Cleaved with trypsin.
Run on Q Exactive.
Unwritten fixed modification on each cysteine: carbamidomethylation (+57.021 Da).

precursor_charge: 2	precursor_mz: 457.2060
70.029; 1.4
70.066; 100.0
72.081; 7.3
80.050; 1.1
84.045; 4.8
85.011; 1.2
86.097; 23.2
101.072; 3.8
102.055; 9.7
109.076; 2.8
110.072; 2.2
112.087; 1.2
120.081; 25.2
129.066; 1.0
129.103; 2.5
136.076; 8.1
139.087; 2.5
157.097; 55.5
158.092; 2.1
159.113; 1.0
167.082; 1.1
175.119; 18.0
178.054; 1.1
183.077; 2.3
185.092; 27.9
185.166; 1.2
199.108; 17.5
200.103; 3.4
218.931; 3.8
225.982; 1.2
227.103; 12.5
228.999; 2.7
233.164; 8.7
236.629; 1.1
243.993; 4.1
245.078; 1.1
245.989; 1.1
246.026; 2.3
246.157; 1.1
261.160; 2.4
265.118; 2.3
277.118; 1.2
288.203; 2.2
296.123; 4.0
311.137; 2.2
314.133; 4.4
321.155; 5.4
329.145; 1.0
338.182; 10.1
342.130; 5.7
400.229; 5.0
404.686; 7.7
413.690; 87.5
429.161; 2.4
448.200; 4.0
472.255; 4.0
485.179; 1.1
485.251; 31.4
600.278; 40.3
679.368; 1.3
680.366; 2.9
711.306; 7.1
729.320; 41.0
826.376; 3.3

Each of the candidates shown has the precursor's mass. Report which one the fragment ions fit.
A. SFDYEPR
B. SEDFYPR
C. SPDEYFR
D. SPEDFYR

D, that is, SPEDFYR. How many b and y ions match? 3 for A, 3 for B, 7 for C and 10 for D.

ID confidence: confident, 99%
Assignments:
70.066,immonium P
84.045,immonium E-H2O
102.055,immonium E
112.087,immonium R-NH3
120.081,immonium F
136.076,immonium Y
157.097,a2+
158.092,y1-NH3+
167.082,b2-H2O+
175.119,y1+
185.092,b2+
199.108,internal PE-CO
227.103,internal PE
245.078,internal ED
296.123,b3-H2O+
311.137,internal FY
314.133,b3+
321.155,y2-NH3+
338.182,y2+
342.130,internal PED
404.686,y6-H2O++
413.690,y6++
429.161,b4+
448.200,precursor-H2O++
485.251,y3+
600.278,y4+
711.306,y5-H2O+
729.320,y5+
826.376,y6+